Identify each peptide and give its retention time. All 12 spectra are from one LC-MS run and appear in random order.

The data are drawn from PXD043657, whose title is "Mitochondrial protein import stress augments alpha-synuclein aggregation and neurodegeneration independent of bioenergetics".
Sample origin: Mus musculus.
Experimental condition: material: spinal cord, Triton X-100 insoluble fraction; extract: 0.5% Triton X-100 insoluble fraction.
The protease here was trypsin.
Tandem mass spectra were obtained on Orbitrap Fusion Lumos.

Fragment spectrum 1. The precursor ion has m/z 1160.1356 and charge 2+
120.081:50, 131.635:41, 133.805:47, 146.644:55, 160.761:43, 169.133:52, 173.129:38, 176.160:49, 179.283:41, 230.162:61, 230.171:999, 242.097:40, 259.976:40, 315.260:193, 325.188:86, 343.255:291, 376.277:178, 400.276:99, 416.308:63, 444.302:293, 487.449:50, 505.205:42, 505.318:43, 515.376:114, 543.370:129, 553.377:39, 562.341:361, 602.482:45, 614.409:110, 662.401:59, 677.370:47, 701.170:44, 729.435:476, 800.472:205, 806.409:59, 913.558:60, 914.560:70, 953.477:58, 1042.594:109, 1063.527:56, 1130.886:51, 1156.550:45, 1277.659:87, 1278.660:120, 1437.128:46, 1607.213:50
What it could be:
#1 (tmt)-LTVADALEPVQFEDGEK(tmt)	99%
Matched peaks:
m/z 120.081: imm F
m/z 230.171: intact tag
m/z 315.260: a1
m/z 325.188: int(PVQ)
m/z 343.255: b1
m/z 376.277: y1
m/z 416.308: a2
m/z 444.302: b2
m/z 505.318: y2
m/z 515.376: a3
m/z 543.370: b3
m/z 562.341: y3
m/z 614.409: b4
m/z 677.370: y4
m/z 729.435: b5
m/z 800.472: b6
m/z 806.409: y5
m/z 913.558: b7
m/z 914.560: b7 13C
m/z 953.477: y6
m/z 1042.594: b8
m/z 1063.527: y7-H2O
m/z 1277.659: y9
m/z 1278.660: y9 13C
Eluted at 112.0 min

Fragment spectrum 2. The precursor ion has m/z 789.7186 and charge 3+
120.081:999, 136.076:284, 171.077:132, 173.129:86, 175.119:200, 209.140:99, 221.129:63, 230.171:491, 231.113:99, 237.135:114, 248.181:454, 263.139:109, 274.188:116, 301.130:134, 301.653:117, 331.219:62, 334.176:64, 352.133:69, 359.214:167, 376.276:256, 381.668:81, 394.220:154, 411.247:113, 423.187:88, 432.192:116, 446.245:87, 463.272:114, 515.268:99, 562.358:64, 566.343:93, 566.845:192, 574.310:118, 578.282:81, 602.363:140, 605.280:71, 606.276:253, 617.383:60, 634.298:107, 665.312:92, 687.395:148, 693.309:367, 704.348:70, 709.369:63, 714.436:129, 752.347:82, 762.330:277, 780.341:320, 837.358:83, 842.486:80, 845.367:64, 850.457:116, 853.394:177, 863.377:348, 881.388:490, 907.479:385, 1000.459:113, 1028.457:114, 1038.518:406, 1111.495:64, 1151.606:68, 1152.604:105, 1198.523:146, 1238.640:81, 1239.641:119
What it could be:
#1 (tmt)-ESC(cam)SSTFTSIMGYLYHVR	99%
Matched peaks:
m/z 120.081: imm F
m/z 136.076: imm Y
m/z 175.119: y1
m/z 209.140: int(HV-CO)
m/z 230.171: intact tag
m/z 237.135: int(HV)
m/z 274.188: y2
m/z 301.130: int(YH)
m/z 331.219: a1
m/z 334.176: int(GYL)
m/z 352.133: int(MGY)
m/z 359.214: b1
m/z 394.220: y3-NH3
m/z 411.247: y3
m/z 423.187: int(SSTF)
m/z 446.245: b2
m/z 574.310: y4
m/z 578.282: a3
m/z 606.276: b3
m/z 665.312: a4
m/z 687.395: y5
m/z 693.309: b4
m/z 752.347: a5
m/z 762.330: b5-H2O
m/z 780.341: b5
m/z 850.457: y6
m/z 853.394: a6
m/z 863.377: b6-H2O
m/z 881.388: b6
m/z 907.479: y7
m/z 1000.459: a7
m/z 1028.457: b7
m/z 1038.518: y8
m/z 1111.495: b8-H2O
m/z 1151.606: y9
m/z 1198.523: b9-H2O
m/z 1238.640: y10
m/z 1239.641: y10 13C
Eluted at 114.5 min

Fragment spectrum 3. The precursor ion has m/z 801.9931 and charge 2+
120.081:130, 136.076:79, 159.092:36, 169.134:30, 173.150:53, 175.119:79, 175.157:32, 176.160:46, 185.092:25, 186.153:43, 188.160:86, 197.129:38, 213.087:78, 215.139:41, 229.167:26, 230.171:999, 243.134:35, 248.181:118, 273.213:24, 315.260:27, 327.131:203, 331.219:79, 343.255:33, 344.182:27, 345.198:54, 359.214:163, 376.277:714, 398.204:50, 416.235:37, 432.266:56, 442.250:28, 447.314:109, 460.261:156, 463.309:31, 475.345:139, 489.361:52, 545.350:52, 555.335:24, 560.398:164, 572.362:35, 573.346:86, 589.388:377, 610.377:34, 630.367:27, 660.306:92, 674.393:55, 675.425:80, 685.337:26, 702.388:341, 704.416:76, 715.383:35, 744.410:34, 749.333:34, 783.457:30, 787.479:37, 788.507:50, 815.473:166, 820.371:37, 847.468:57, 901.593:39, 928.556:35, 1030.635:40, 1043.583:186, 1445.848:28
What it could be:
#1 (tmt)-ETIEIIDLAK(tmt)	99%
Matched peaks:
m/z 197.129: int(TI-H2O)
m/z 215.139: int(TI)
m/z 230.171: intact tag
m/z 243.134: int(IE)
m/z 331.219: a1
m/z 344.182: int(TIE)
m/z 359.214: b1
m/z 376.277: y1
m/z 432.266: a2
m/z 442.250: b2-H2O
m/z 447.314: y2
m/z 460.261: b2
m/z 545.350: a3
m/z 555.335: b3-H2O
m/z 560.398: y3
m/z 572.362: y8++
m/z 573.346: b3
m/z 674.393: a4
m/z 675.425: y4
m/z 702.388: b4
m/z 787.479: a5
m/z 788.507: y5
m/z 815.473: b5
m/z 901.593: y6
m/z 928.556: b6
m/z 1030.635: y7
m/z 1043.583: b7
Eluted at 108.6 min

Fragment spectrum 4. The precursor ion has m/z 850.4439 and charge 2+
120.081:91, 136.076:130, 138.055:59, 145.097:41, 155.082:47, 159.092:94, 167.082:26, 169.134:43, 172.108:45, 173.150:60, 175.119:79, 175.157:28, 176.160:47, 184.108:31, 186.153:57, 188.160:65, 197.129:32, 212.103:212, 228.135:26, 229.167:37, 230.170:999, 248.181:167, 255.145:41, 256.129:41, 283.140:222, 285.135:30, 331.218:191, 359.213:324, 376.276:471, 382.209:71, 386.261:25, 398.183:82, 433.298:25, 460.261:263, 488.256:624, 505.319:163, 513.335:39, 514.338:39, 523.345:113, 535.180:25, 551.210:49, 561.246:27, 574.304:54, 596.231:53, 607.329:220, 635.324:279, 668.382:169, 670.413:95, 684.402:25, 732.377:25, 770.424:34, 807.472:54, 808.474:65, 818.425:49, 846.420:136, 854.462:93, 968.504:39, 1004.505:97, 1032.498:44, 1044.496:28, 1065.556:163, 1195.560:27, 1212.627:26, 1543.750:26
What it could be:
#1 (tmt)-EEFPNWYEK(tmt)	99%
Matched peaks:
m/z 120.081: imm F
m/z 136.076: imm Y
m/z 159.092: imm W
m/z 184.108: int(PN-CO)
m/z 212.103: int(PN)
m/z 230.170: intact tag
m/z 331.218: a1
m/z 359.213: b1
m/z 376.276: y1
m/z 398.183: int(PNW)
m/z 460.261: a2
m/z 488.256: b2
m/z 505.319: y2
m/z 561.246: int(PNWY)
m/z 607.329: a3
m/z 635.324: b3
m/z 668.382: y3
m/z 732.377: b4
m/z 818.425: a5
m/z 846.420: b5
m/z 854.462: y4
m/z 968.504: y5
m/z 1004.505: a6
m/z 1032.498: b6
m/z 1065.556: y6
m/z 1195.560: b7
m/z 1212.627: y7
Eluted at 96.3 min

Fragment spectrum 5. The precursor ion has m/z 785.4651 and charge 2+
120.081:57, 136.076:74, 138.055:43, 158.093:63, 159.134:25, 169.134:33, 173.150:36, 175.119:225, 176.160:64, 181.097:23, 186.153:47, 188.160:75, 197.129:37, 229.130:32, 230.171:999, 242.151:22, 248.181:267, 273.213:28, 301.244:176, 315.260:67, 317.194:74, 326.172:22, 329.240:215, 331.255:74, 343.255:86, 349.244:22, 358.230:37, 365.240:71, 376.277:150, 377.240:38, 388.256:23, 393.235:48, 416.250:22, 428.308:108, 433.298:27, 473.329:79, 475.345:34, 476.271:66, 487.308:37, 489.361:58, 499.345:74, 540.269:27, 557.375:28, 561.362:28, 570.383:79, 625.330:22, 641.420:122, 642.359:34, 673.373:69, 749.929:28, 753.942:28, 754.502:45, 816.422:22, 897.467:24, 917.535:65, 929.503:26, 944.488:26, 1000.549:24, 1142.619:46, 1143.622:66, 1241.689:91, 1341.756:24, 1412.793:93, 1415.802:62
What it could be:
#1 (tmt)-VVAAALSSPVEAAR	99%
Matched peaks:
m/z 158.093: y1-NH3
m/z 175.119: y1
m/z 229.130: y2-NH3
m/z 230.171: intact tag
m/z 242.151: int(VAA)
m/z 301.244: a1
m/z 317.194: y3
m/z 326.172: int(PVE)
m/z 329.240: b1
m/z 428.308: b2
m/z 499.345: b3
m/z 570.383: b4
m/z 625.330: y6-NH3
m/z 641.420: b5
m/z 642.359: y6
m/z 754.502: b6
m/z 816.422: y8
m/z 929.503: y9
m/z 1000.549: y10
m/z 1142.619: y12
m/z 1241.689: y13
Eluted at 86.8 min

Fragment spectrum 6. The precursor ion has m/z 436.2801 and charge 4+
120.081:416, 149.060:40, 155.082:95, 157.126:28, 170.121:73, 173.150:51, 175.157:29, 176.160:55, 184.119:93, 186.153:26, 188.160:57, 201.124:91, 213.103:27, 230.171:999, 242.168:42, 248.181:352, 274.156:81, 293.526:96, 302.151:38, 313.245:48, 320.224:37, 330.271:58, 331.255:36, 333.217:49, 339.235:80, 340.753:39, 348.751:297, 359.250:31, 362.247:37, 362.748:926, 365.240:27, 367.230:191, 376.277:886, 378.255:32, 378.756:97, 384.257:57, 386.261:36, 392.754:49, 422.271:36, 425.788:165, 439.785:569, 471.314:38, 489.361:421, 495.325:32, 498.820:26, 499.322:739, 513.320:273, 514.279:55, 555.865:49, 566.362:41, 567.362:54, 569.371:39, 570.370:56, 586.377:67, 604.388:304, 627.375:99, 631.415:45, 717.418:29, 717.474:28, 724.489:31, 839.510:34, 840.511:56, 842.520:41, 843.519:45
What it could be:
#1 (tmt)-HK(tmt)PGFLDLK(tmt)	99%
Matched peaks:
m/z 120.081: imm F
m/z 155.082: int(PG)
m/z 184.119: b1++
m/z 230.171: intact tag
m/z 242.168: b2+++
m/z 293.526: b4+++
m/z 302.151: int(PGF)
m/z 339.235: a1
m/z 359.250: y1-NH3
m/z 362.748: b2++
m/z 367.230: b1
m/z 376.277: y1
m/z 439.785: b4++
m/z 489.361: y2
m/z 513.320: b5++
m/z 586.377: y3-H2O
m/z 604.388: y3
m/z 627.375: b7++
m/z 717.474: y4
m/z 724.489: b2
Eluted at 72.4 min

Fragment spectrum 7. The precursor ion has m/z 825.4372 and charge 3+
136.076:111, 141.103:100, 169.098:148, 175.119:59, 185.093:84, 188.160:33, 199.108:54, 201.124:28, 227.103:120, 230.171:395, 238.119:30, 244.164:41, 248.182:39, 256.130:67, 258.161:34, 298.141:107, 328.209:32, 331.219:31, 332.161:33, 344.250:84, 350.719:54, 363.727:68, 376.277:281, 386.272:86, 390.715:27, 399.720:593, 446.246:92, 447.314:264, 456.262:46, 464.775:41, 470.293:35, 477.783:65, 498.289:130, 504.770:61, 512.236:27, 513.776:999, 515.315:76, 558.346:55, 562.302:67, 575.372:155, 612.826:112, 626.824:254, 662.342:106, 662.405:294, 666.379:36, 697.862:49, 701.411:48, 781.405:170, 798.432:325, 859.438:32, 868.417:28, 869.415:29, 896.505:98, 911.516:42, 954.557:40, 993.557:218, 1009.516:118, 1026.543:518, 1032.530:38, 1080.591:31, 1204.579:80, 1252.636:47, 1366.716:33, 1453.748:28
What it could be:
#1 (tmt)-REPADLDPEAASPAYSQAK(tmt)	99%
Matched peaks:
m/z 136.076: imm Y
m/z 141.103: int(PA-CO)
m/z 169.098: int(PA)
m/z 185.093: int(SP)
m/z 199.108: int(EP-CO)
m/z 227.103: int(EP)
m/z 230.171: intact tag
m/z 238.119: int(ASP-H2O)
m/z 256.130: int(ASP)
m/z 258.161: b2++
m/z 298.141: int(EPA)
m/z 332.161: int(PAY)
m/z 376.277: y1
m/z 386.272: b1
m/z 390.715: b5-H2O++
m/z 399.720: b5++
m/z 447.314: y2
m/z 456.262: b6++
m/z 498.289: b2-NH3
m/z 504.770: b7-H2O++
m/z 512.236: int(PADLD)
m/z 513.776: b7++
m/z 515.315: b2
m/z 558.346: y3-NH3
m/z 562.302: b8++
m/z 575.372: y3
m/z 626.824: b9++
m/z 662.342: b10++
m/z 662.405: y4
m/z 666.379: b4-NH3
m/z 697.862: b11++
m/z 781.405: b5-NH3
m/z 798.432: b5
m/z 896.505: y6
m/z 911.516: b6
m/z 993.557: y7
m/z 1009.516: b7-NH3
m/z 1026.543: b7
m/z 1080.591: y8
m/z 1252.636: b9
Eluted at 74.9 min

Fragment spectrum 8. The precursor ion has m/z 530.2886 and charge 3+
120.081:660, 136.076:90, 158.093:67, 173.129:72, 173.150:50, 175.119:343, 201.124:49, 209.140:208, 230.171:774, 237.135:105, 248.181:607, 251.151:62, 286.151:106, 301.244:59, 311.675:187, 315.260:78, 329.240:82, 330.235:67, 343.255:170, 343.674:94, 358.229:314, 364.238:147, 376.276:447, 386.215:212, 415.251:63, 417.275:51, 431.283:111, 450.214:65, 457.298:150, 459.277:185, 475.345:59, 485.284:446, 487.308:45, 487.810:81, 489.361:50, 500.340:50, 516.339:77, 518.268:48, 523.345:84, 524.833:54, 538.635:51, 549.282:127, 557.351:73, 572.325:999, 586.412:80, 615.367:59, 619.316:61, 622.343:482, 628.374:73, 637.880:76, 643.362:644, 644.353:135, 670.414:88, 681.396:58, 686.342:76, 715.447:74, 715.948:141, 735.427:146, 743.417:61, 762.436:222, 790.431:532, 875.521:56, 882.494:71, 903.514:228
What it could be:
#1 (tmt)-INDAFLHVM(ox)QR	99%
Matched peaks:
m/z 120.081: imm F
m/z 158.093: y1-NH3
m/z 175.119: y1
m/z 230.171: intact tag
m/z 286.151: y2-NH3
m/z 311.675: y5-CH4SO++
m/z 315.260: a1
m/z 343.255: b1
m/z 343.674: y5++
m/z 386.215: y3-CH4SO
m/z 450.214: y3
m/z 457.298: b2
m/z 485.284: y4-CH4SO
m/z 549.282: y4
m/z 572.325: b3
m/z 615.367: a4
m/z 622.343: y5-CH4SO
m/z 643.362: b4
m/z 686.342: y5
m/z 735.427: y6-CH4SO
m/z 762.436: a5
m/z 790.431: b5
m/z 875.521: a6
m/z 882.494: y7-CH4SO
m/z 903.514: b6
Eluted at 71.3 min

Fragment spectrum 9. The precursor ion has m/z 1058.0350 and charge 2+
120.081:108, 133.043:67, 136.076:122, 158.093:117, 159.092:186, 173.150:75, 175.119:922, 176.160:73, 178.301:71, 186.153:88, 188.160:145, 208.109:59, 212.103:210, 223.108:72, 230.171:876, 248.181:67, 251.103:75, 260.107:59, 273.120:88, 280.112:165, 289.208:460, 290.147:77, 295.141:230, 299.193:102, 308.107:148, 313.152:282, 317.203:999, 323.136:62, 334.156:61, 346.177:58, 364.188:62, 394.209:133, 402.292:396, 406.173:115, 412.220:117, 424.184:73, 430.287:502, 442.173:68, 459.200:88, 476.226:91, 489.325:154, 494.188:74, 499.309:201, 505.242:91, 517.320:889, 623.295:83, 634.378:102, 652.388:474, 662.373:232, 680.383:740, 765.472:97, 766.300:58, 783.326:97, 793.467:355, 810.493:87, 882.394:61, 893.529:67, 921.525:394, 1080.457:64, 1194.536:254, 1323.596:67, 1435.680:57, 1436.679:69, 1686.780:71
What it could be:
#1 (tmt)-SISYIQPNTVC(cam)FWDR	99%
Matched peaks:
m/z 120.081: imm F
m/z 133.043: imm C(cam)
m/z 136.076: imm Y
m/z 158.093: y1-NH3
m/z 159.092: imm W
m/z 175.119: y1
m/z 212.103: int(PN)
m/z 223.108: int(SY-CO)
m/z 230.171: intact tag
m/z 251.103: int(SY)
m/z 260.107: int(VC(cam))
m/z 273.120: y2-NH3
m/z 280.112: int(C(cam)F-CO)
m/z 289.208: a1
m/z 290.147: y2
m/z 295.141: int(PNT-H2O)
m/z 308.107: int(C(cam)F)
m/z 313.152: int(PNT)
m/z 317.203: b1
m/z 334.156: int(FW)
m/z 346.177: int(ISY-H2O)
m/z 364.188: int(ISY)
m/z 402.292: a2
m/z 412.220: int(PNTV)
m/z 430.287: b2
m/z 459.200: y3-NH3
m/z 476.226: y3
m/z 489.325: a3
m/z 494.188: int(C(cam)FW)
m/z 499.309: b3-H2O
m/z 517.320: b3
m/z 623.295: y4
m/z 652.388: a4
m/z 662.373: b4-H2O
m/z 680.383: b4
m/z 765.472: a5
m/z 766.300: y5-NH3
m/z 783.326: y5
m/z 793.467: b5
m/z 882.394: y6
m/z 893.529: a6
m/z 921.525: b6
m/z 1080.457: y8-NH3
m/z 1194.536: y9
m/z 1435.680: y11
m/z 1436.679: y11 13C
Eluted at 102.3 min

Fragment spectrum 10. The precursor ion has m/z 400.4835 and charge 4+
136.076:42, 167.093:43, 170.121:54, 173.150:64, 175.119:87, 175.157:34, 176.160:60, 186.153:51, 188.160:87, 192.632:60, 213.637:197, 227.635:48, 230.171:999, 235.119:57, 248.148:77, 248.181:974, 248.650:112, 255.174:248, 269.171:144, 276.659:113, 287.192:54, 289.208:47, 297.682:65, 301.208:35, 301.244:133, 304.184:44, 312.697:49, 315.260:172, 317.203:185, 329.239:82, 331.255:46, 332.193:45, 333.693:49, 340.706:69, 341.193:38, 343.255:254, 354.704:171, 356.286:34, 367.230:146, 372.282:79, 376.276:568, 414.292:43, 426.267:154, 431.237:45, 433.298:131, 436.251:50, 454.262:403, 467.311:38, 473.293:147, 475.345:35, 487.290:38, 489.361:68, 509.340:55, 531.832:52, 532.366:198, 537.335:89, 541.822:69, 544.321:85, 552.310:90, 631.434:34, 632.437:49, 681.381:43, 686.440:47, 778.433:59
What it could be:
#1 (tmt)-IGHGNLPHLQQR	99%
Matched peaks:
m/z 175.119: y1
m/z 230.171: intact tag
m/z 269.171: b3++
m/z 297.682: b4++
m/z 315.260: a1
m/z 341.193: y5++
m/z 343.255: b1
m/z 354.704: b5++
m/z 372.282: a2
m/z 431.237: y3
m/z 509.340: a3
m/z 537.335: b3
m/z 544.321: y4
m/z 681.381: y5
m/z 778.433: y6
Eluted at 41.1 min

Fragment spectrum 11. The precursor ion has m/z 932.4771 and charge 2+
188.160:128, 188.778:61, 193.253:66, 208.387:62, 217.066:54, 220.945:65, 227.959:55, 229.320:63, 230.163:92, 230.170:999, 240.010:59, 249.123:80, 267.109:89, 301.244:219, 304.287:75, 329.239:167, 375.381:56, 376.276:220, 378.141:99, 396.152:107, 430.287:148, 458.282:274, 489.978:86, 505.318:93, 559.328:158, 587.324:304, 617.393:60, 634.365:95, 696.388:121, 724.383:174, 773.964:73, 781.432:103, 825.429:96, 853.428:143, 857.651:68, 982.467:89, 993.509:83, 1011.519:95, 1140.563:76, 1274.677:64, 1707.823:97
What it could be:
#1 (tmt)-VEEHEETFEEK(tmt)	99%
Matched peaks:
m/z 230.170: intact tag
m/z 249.123: int(TF)
m/z 267.109: int(EH)
m/z 301.244: a1
m/z 329.239: b1
m/z 376.276: y1
m/z 378.141: int(EEH-H2O)
m/z 396.152: int(EEH)
m/z 430.287: a2
m/z 458.282: b2
m/z 505.318: y2
m/z 559.328: a3
m/z 587.324: b3
m/z 634.365: y3
m/z 696.388: a4
m/z 724.383: b4
m/z 781.432: y4
m/z 825.429: a5
m/z 853.428: b5
m/z 982.467: b6
m/z 993.509: y6-H2O
m/z 1011.519: y6
m/z 1140.563: y7
Eluted at 57.1 min

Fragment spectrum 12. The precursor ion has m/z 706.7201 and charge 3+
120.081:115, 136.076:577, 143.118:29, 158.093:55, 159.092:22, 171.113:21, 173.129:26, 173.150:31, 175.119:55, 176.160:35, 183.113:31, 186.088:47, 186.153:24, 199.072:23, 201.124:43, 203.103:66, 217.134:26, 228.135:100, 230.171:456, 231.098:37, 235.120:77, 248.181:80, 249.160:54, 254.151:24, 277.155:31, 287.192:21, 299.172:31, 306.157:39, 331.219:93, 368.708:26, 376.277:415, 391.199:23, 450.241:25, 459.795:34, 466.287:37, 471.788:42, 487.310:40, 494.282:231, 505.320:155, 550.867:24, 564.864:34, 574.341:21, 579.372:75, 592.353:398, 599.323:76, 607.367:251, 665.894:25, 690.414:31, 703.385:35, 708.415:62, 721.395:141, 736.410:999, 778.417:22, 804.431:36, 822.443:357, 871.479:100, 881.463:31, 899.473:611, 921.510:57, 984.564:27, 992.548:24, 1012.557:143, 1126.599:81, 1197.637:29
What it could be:
#1 (tmt)-TYIEYLNAVTESEK(tmt)	99%
Matched peaks:
m/z 136.076: imm Y
m/z 143.118: int(AV-CO)
m/z 158.093: int(NA-CO)
m/z 171.113: int(AV)
m/z 173.129: int(VT-CO)
m/z 183.113: int(VT-H2O)
m/z 186.088: int(NA)
m/z 201.124: int(VT)
m/z 203.103: int(TE-CO)
m/z 228.135: int(LN)
m/z 230.171: intact tag
m/z 231.098: int(TE)
m/z 249.160: int(YI-CO)
m/z 277.155: int(YI)
m/z 299.172: int(LNA)
m/z 331.219: b1
m/z 376.277: y1
m/z 391.199: int(YLN)
m/z 466.287: a2
m/z 487.310: y2-H2O
m/z 494.282: b2
m/z 505.320: y2
m/z 574.341: y3-H2O
m/z 579.372: a3
m/z 592.353: y3
m/z 607.367: b3
m/z 703.385: y4-H2O
m/z 708.415: a4
m/z 721.395: y4
m/z 736.410: b4
m/z 804.431: y5-H2O
m/z 822.443: y5
m/z 871.479: a5
m/z 881.463: b5-H2O
m/z 899.473: b5
m/z 921.510: y6
m/z 984.564: a6
m/z 992.548: y7
m/z 1012.557: b6
m/z 1126.599: b7
m/z 1197.637: b8
Eluted at 109.6 min